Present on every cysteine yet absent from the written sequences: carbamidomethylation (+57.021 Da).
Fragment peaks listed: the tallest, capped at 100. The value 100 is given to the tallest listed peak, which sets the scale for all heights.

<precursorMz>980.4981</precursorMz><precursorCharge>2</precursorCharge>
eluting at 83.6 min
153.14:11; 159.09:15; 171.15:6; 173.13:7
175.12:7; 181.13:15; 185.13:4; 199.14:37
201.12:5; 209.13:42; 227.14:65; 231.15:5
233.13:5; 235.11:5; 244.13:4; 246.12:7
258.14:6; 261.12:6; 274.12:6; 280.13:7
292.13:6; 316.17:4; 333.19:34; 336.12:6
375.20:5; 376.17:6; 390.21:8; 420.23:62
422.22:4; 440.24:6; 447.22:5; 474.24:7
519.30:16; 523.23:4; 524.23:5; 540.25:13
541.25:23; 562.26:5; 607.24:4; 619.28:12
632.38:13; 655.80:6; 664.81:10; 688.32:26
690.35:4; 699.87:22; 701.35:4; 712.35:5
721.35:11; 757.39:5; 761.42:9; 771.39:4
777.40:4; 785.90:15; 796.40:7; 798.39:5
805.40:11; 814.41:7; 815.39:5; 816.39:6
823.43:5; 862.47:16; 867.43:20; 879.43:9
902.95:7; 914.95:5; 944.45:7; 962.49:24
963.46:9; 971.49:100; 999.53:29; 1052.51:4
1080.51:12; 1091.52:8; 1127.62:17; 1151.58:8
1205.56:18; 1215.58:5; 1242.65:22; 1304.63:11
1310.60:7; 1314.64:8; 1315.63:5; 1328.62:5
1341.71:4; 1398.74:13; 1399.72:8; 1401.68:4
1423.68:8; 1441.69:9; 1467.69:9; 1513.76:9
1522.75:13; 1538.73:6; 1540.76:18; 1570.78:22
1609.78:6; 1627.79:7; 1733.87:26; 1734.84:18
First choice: (ac)-IAYGDGVDKHTELVSWK - medium
Neutral mass: 1958.982 Da
Interpreted peaks: immonium W = 159.09, a2+ = 199.14, b2-H2O+ = 209.13, b2+ = 227.14, internal-AY = 235.11, internal-DK = 244.13, internal-SW-CO = 246.12, internal-SW = 274.12, internal-AYG = 292.13, y2-NH3+ = 316.17, y2+ = 333.19, internal-YGD = 336.12, b3+ = 390.21, y3+ = 420.23, b4+ = 447.22, y4+ = 519.30, b10-NH3++ = 541.25, b5+ = 562.26, b6+ = 619.28, y5+ = 632.38, b12-H2O++ = 655.80, b12++ = 664.81, y12++ = 699.87, b13-H2O++ = 712.35, b13++ = 721.35, y13++ = 757.39, y6+ = 761.42, y14++ = 785.90, b15-H2O++ = 805.40, b15++ = 814.41, y7+ = 862.47, y15++ = 867.43, y16++ = 902.95, parent-H2O++ = 971.49, y8+ = 999.53, b10-H2O+ = 1080.51, y9+ = 1127.62, y10+ = 1242.65, b12-H2O+ = 1310.60, b12+ = 1328.62, y11+ = 1341.71, y12+ = 1398.74, b13-H2O+ = 1423.68, b13+ = 1441.69, y13+ = 1513.76, b14-H2O+ = 1522.75, b14+ = 1540.76, y14+ = 1570.78, b15-H2O+ = 1609.78, b15+ = 1627.79, y15+ = 1733.87

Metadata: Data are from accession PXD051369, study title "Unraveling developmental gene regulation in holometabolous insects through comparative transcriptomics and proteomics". The sample was sourced from Bombyx mori. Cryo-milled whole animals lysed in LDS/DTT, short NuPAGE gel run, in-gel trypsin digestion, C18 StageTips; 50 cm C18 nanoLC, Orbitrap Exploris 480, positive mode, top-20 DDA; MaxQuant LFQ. Sample conditions: material: whole animal; time: pupa, day 3 post-pupation; stage: pupa. Peptides were generated by digestion with trypsin. Instrument and fragmentation method: Orbitrap Exploris 480, HCD.